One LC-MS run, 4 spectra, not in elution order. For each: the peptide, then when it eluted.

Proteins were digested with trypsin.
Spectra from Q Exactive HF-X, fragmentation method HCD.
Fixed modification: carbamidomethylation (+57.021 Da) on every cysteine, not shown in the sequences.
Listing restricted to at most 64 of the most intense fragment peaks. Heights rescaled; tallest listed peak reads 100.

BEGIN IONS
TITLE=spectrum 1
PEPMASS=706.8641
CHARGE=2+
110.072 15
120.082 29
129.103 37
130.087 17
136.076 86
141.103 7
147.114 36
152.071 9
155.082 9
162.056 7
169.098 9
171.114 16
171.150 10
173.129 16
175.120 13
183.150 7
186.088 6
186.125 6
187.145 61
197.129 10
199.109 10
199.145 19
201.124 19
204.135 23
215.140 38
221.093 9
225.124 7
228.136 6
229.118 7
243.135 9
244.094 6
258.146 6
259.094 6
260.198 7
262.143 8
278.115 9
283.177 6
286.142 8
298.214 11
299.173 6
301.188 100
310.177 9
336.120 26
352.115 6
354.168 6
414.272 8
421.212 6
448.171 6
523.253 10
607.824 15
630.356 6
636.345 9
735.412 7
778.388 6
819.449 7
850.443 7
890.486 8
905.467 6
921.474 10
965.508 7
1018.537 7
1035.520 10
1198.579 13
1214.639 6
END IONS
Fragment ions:
| m/z | ion |
|---|---|
| 147.11 | y1 |
| 262.14 | y2 |
| 523.25 | y4 |
| 636.35 | y5 |
| 735.41 | y6 |
| 850.44 | y7 |
| 921.47 | y8 |
| 1035.52 | y9 |
| 1198.58 | y10 |
| 215.14 | b2 |
| 890.49 | b8 |
| 129.10 | y1-H2O |
| 130.09 | y1-NH3 |
| 197.13 | b2-H2O |
| 187.15 | a2 |
| 286.14 | int(ADV) |
| 120.08 | imm. F |
| 136.08 | imm. Y |
First choice: TLYNADVLNFDK, probability 99%
Retention time: 47.4 min

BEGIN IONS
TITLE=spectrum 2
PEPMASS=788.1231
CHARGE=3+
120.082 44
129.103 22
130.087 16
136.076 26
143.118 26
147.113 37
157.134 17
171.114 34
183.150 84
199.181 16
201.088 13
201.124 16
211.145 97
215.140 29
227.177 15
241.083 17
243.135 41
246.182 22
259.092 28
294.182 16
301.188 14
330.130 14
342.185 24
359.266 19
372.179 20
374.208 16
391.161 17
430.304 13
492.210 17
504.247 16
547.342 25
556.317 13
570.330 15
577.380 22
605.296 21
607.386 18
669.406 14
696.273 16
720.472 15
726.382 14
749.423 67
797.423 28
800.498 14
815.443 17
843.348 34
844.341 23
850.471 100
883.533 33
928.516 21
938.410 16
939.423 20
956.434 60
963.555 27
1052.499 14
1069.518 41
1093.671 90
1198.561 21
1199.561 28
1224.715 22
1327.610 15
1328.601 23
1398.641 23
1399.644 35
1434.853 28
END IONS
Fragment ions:
| m/z | ion |
|---|---|
| 147.11 | y1 |
| 294.18 | y2 |
| 607.39 | y5 |
| 720.47 | y6 |
| 883.53 | y7 |
| 1093.67 | y9 |
| 547.34 | y9(2+) |
| 1224.72 | y10 |
| 669.41 | y11(2+) |
| 1434.85 | y12 |
| 171.11 | b2 |
| 570.33 | b6 |
| 815.44 | b9 |
| 928.52 | b10 |
| 129.10 | y1-H2O |
| 130.09 | y1-NH3 |
| 726.38 | b8-H2O |
| 797.42 | b9-H2O |
| 143.12 | a2 |
| 342.19 | int(PIM) |
| 374.21 | int(PLY) |
| 120.08 | imm. F |
| 136.08 | imm. Y |
First choice: AVVTQASSAIPIMPLYLSLLFK, probability 99%
Retention time: 57.5 min

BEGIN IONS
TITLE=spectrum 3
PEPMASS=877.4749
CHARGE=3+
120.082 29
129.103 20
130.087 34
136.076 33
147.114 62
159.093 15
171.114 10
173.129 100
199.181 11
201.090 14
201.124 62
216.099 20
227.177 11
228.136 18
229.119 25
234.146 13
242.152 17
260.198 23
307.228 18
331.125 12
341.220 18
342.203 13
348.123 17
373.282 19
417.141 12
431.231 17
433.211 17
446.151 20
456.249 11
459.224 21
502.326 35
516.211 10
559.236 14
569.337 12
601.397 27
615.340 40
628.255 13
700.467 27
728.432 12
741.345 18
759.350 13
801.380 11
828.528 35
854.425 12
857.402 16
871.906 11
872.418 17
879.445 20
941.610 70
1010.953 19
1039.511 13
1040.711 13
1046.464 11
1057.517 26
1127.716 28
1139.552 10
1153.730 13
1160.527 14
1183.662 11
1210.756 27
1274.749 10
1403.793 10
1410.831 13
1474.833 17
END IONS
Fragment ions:
| m/z | ion |
|---|---|
| 147.11 | y1 |
| 260.20 | y2 |
| 373.28 | y3 |
| 502.33 | y4 |
| 601.40 | y5 |
| 700.47 | y6 |
| 828.53 | y7 |
| 941.61 | y8 |
| 1127.72 | y10 |
| 1274.75 | y11 |
| 1403.79 | y12 |
| 1474.83 | y13 |
| 201.12 | b2 |
| 759.35 | b7 |
| 1057.52 | b10 |
| 129.10 | y1-H2O |
| 130.09 | y1-NH3 |
| 1210.76 | y11-CH4SO |
| 1410.83 | y13-CH4SO |
| 628.26 | b6-H2O |
| 741.35 | b7-H2O |
| 854.43 | b8-H2O |
| 1039.51 | b10-H2O |
| 1139.55 | b11-NH3 |
| 173.13 | a2 |
| 171.11 | int(AV) |
| 199.18 | int(IL-CO) |
| 201.09 | int(AE) |
| 216.10 | int(SQ) |
| 227.18 | int(IL) |
| 228.14 | int(LN) |
| 229.12 | int(DI) |
| 242.15 | int(LQ) |
| 331.13 | int(SQD) |
| 341.22 | int(ILN) |
| 342.20 | int(DIL) |
| 348.12 | int(AEM(+15.99)) |
| 456.25 | int(DILN) |
First choice: SISQDDILNAVAEM(+15.99)SVLQVVELIK, probability 99%
Retention time: 57.6 min

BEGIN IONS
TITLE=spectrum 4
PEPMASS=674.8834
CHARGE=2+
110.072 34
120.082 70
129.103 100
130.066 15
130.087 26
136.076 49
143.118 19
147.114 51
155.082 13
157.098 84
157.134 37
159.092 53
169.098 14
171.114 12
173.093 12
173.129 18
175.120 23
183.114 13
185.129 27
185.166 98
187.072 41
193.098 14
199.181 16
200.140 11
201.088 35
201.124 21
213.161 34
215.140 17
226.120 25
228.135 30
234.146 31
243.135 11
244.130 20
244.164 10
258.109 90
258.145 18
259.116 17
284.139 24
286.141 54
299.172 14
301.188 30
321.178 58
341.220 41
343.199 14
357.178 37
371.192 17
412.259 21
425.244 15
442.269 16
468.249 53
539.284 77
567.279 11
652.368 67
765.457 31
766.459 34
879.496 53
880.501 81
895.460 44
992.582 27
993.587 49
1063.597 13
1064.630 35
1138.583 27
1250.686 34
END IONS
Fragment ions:
| m/z | ion |
|---|---|
| 147.11 | y1 |
| 234.15 | y2 |
| 321.18 | y3 |
| 468.25 | y4 |
| 539.28 | y5 |
| 652.37 | y6 |
| 765.46 | y7 |
| 879.50 | y8 |
| 992.58 | y9 |
| 157.10 | b2 |
| 286.14 | b3 |
| 357.18 | b4 |
| 130.09 | y1-NH3 |
| 567.28 | b6-NH3 |
| 129.10 | a2 |
| 258.15 | a3 |
| 258.11 | int(GEA) |
| 299.17 | int(ALN) |
| 341.22 | int(LNL) |
| 371.19 | int(GEAL) |
| 412.26 | int(ALNL) |
| 120.08 | imm. F |
First choice: VGEALNLLAFSSK, probability 99%
Retention time: 54.8 min